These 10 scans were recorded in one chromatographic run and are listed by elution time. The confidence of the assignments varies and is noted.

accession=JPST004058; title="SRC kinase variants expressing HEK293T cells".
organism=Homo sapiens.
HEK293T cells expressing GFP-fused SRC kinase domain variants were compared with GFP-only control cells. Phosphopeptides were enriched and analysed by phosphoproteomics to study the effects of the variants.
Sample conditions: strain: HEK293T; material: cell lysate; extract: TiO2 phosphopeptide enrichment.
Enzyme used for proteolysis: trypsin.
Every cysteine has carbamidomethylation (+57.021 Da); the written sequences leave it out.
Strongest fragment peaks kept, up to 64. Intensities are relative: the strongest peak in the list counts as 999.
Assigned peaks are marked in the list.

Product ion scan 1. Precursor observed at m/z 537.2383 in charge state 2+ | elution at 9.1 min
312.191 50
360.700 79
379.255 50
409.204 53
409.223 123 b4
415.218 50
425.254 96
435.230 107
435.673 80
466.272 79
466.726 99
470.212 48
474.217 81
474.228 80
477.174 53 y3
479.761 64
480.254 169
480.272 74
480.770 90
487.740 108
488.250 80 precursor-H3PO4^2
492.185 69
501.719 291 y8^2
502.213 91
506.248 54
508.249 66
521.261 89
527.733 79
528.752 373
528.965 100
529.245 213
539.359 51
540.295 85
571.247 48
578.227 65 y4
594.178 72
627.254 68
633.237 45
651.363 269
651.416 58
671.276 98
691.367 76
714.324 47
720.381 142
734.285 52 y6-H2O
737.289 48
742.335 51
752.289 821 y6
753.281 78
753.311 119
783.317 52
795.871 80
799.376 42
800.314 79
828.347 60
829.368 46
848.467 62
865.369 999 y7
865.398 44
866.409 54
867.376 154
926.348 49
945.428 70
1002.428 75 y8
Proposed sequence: AHISSTSY[+79.9663]K
Probability correct: 0.99
Modified residues: phosphorylation on Y8 | Precursor mass error: +2.8 ppm | Protein: Storkhead-box protein 2 (STOX2, Q9P2F5) | Neutral mass: 1072.462 Da

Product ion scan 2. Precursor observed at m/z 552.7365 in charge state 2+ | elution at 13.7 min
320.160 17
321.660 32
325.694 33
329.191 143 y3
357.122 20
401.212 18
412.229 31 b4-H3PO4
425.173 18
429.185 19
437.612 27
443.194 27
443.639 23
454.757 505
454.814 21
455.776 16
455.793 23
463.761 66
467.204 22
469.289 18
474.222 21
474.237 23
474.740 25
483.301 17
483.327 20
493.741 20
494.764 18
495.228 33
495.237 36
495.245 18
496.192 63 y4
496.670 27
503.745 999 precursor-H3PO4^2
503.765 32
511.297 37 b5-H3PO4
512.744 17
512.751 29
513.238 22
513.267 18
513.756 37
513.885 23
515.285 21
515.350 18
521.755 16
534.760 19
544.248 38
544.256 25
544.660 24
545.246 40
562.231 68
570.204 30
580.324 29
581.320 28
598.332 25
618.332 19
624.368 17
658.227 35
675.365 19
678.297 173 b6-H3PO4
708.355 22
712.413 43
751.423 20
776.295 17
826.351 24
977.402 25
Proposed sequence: S[+79.9663]RVSVS[+79.9663]PGR
Probability correct: 0.70
Competing matches: SRVS[+79.9663]VS[+79.9663]PGR, probability 0.15
Too few site-determining ions to place the modification firmly.
Protein: Serine/arginine repetitive matrix protein 1 (SRRM1, Q8IYB3) | Neutral mass: 1103.458 Da

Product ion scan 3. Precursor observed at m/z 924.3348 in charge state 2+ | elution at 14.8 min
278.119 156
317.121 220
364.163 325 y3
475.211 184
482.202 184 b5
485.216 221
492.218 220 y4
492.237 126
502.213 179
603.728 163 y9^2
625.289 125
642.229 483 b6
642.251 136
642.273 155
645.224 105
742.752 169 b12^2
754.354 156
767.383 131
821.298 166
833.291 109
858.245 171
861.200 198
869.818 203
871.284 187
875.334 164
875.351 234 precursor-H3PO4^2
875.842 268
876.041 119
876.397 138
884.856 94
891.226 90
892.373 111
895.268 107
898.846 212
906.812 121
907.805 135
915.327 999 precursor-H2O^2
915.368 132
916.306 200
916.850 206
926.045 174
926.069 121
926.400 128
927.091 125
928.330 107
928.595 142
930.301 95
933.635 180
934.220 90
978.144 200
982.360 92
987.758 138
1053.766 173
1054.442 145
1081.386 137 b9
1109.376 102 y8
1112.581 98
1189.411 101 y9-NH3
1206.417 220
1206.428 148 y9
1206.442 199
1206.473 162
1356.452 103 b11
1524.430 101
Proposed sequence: AHSGECPY[+79.9663]VCDQCGK
Probability correct: 0.90
Modified residues: phosphorylation on Y8 | Precursor mass error: +4.1 ppm | Protein: Zinc finger protein 689 (ZNF689, Q96CS4) | Neutral mass: 1846.655 Da

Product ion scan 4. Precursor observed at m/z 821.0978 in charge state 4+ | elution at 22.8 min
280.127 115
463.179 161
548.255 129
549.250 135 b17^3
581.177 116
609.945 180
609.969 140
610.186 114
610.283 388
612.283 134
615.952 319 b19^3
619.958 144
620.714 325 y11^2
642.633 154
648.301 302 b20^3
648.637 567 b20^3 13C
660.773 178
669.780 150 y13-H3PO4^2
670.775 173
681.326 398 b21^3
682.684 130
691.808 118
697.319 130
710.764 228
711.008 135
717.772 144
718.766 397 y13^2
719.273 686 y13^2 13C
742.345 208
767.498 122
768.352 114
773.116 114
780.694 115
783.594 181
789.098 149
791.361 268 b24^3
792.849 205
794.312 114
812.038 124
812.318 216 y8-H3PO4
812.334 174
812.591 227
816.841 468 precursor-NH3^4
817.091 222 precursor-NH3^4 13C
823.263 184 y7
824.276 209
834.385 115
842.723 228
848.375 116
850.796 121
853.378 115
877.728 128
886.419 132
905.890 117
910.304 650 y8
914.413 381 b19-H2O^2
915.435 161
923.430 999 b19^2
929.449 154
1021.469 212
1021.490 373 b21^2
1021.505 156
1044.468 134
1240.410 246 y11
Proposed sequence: SPSPSSPAAVNHHSSSDISPVSNESTSS[+79.9663]S[+79.9663]PGK
Probability correct: 0.25
Competing matches: SPSPSSPAAVNHHSSSDISPVSNESTS[+79.9663]SS[+79.9663]PGK, probability 0.15; SPSPSSPAAVNHHSSSDISPVSNEST[+79.9663]SSS[+79.9663]PGK, probability 0.05; SPSPSSPAAVNHHSSSDISPVSNESTS[+79.9663]S[+79.9663]SPGK, probability 0.05
Too few site-determining ions to place the modification firmly.
Neutral mass: 3280.362 Da

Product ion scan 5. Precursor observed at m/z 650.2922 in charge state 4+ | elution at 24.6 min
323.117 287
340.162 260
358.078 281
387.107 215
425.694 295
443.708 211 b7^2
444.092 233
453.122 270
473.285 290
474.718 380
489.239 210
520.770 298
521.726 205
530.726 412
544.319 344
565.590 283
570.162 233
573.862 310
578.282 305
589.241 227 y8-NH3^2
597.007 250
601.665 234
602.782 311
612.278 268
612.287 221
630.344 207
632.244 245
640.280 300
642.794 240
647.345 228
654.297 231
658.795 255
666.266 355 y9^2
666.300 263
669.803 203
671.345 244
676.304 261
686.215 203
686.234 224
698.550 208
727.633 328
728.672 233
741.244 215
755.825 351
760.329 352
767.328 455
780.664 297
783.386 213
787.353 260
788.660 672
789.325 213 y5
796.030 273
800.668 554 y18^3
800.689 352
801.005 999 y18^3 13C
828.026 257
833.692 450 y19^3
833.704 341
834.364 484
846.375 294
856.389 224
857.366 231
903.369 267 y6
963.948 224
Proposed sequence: VVTTNY[+79.9663]KPVANHQYNIEY[+79.9663]ER
Probability correct: 0.60
Competing matches: VVTTNYKPVANHQY[+79.9663]NIEY[+79.9663]ER, probability 0.20
Too few site-determining ions to place the modification firmly.
Protein: General transcription factor IIF subunit 2 (GTF2F2, P13984) | Neutral mass: 2597.140 Da

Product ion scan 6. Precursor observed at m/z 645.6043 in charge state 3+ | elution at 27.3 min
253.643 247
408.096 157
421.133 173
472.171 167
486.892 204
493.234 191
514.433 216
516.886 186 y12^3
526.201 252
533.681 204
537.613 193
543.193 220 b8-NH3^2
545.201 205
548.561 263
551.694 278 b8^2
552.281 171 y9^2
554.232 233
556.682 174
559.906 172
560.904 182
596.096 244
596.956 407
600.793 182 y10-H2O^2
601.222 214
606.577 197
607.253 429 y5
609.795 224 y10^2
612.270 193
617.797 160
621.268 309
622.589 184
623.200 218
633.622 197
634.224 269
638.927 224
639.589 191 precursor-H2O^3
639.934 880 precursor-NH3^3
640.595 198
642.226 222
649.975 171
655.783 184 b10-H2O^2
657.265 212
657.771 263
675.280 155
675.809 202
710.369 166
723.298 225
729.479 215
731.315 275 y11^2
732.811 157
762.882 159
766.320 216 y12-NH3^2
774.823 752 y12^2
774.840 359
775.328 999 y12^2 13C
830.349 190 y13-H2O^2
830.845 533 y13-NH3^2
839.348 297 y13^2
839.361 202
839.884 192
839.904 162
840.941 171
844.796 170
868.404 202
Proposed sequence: EQESY[+79.9663]DNRLLMGDER
Probability correct: 0.98
Modified residues: phosphorylation on Y5 | Precursor mass error: +1.7 ppm | Protein: Corepressor interacting with RBPJ 1 (CIR1, Q86X95) | Neutral mass: 1933.791 Da

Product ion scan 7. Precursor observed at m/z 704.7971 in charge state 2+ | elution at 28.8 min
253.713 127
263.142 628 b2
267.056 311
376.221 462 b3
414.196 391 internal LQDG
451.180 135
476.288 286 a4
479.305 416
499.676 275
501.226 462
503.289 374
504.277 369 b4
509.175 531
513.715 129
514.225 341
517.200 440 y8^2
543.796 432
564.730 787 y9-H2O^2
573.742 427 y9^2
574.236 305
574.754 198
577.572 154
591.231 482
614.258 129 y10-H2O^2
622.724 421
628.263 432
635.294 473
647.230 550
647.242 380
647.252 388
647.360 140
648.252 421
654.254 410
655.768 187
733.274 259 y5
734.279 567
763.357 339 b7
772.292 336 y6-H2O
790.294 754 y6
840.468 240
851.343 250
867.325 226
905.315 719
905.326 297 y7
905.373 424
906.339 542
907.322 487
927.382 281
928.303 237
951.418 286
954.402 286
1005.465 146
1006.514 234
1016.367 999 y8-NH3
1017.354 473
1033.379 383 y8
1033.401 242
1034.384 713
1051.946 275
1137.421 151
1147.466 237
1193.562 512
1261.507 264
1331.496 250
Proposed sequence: YVLQDGSPY[+79.9663]MR
Probability correct: 0.85
Modified residues: phosphorylation on Y9 | Precursor mass error: -6.9 ppm | Protein: Putative ATP-dependent RNA helicase DHX57 (DHX57, Q6P158) | Neutral mass: 1407.580 Da

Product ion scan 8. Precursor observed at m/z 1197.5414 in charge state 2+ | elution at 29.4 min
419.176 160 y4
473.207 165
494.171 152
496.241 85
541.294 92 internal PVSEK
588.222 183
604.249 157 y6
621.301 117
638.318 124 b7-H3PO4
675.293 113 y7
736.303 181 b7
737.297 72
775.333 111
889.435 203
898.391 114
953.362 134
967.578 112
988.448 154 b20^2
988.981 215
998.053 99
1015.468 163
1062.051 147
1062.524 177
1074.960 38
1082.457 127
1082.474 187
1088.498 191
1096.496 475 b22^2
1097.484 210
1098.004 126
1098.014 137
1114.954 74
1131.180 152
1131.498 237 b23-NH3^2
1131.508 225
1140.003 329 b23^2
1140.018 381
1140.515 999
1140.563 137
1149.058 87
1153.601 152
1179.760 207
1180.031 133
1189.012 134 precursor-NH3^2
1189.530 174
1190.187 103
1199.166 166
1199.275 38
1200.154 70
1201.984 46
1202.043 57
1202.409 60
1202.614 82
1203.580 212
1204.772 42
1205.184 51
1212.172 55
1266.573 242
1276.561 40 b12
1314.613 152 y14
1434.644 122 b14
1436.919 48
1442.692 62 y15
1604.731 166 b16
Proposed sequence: VGDST[+79.9663]PVSEKPVSAAVDANASESP
Probability correct: 0.50
Competing matches: VGDS[+79.9663]TPVSEKPVSAAVDANASESP, probability 0.25; VGDSTPVS[+79.9663]EKPVSAAVDANASESP, probability 0.15
Too few site-determining ions to place the modification firmly.
Protein: Golgi reassembly-stacking protein 2 (GORASP2, Q9H8Y8) | Neutral mass: 2393.068 Da

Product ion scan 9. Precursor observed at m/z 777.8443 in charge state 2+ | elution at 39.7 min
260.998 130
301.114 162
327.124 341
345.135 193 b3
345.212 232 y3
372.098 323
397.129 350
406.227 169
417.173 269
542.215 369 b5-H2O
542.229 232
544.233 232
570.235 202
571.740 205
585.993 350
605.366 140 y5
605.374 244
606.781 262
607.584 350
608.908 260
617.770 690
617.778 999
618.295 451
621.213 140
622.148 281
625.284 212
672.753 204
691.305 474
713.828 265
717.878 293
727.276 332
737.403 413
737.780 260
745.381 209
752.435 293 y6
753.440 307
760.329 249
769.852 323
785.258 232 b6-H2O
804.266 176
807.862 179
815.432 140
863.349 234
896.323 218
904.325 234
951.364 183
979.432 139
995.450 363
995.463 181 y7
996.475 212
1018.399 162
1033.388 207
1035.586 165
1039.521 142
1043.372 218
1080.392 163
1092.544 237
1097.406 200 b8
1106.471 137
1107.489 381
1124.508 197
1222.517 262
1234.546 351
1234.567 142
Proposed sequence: ENTSQY[+79.9663]FFITPK
Probability correct: 0.85
Modified residues: phosphorylation on Y6 | Precursor mass error: -4.0 ppm | Protein: Structural maintenance of chromosomes protein 5 (SMC5, Q8IY18) | Neutral mass: 1553.674 Da

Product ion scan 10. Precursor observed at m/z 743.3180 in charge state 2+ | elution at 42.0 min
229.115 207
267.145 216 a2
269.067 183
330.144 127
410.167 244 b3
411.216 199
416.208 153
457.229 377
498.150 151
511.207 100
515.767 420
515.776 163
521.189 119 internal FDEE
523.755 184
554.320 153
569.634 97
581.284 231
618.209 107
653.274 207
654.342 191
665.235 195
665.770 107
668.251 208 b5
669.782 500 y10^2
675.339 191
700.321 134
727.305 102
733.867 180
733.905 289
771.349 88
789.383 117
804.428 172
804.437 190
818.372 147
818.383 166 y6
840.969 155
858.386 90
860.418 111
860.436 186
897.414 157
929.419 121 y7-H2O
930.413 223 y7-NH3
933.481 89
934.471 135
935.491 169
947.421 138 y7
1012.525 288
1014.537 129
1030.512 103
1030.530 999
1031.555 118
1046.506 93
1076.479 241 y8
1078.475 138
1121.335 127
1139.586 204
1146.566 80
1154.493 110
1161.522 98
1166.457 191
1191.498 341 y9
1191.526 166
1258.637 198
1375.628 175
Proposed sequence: FFDEESY[+79.9663]SLLR
Probability correct: 0.95
Modified residues: phosphorylation on Y7 | Precursor mass error: -0.7 ppm | Protein: Translocon-associated protein subunit delta (SSR4, P51571) | Neutral mass: 1484.621 Da